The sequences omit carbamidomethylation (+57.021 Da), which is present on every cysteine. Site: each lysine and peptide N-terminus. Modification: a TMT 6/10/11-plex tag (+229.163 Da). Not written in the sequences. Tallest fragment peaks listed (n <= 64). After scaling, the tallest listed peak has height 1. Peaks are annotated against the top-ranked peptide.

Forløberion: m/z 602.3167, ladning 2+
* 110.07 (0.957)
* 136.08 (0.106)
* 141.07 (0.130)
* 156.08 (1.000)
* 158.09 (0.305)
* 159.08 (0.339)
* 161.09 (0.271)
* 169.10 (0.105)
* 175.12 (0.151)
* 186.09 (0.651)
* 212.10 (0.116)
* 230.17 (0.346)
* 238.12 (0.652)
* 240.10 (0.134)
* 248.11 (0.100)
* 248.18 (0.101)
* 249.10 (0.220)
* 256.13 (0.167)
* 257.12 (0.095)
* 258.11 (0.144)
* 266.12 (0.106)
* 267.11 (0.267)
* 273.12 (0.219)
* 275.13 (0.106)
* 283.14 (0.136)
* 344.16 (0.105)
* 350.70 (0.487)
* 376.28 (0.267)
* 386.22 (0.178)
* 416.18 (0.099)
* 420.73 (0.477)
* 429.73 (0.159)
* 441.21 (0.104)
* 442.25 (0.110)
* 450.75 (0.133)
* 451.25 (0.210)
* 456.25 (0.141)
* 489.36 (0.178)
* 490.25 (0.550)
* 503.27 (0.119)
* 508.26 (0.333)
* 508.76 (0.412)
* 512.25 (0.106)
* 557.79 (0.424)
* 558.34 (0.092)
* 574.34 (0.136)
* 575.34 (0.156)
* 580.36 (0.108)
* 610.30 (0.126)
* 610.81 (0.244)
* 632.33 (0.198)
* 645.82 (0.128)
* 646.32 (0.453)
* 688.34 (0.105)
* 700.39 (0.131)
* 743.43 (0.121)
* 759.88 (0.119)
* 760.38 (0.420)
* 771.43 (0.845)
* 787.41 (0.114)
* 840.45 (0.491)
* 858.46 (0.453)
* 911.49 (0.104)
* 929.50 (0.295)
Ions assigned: 161.09 [y2] | 275.13 [y3] | 490.25 [b2] | 700.39 [b4] | 771.43 [b5] | 858.46 [b6] | 929.50 [b7] | 257.12 [y3-H2O] | 258.11 [y3-NH3] | 416.18 [y5-NH3] | 840.45 [b6-H2O] | 911.49 [b7-H2O] | 575.34 [a3] | 743.43 [a5] | 238.12 [internal PAS-H2O] | 256.13 [internal PAS] | 273.12 [internal SAN] | 344.16 [internal ASAN] | 441.21 [internal PASAN] | 512.25 [internal PASANA] | 230.17 [cleaved tag]
Likeliest peptide: MELPASANAA
Confidence: 0.99
Not ruled out: n/a
Calculated mass: 1202.6168 Da | Intensity explained: 34% | Measured neutral mass: 1202.619 Da

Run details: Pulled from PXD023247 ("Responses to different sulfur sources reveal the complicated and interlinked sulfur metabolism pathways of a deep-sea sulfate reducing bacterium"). The sample under study is from Oceanidesulfovibrio marinus. Enzyme: trypsin. Spectra were acquired by HCD fragmentation; the instrument was Q Exactive Plus.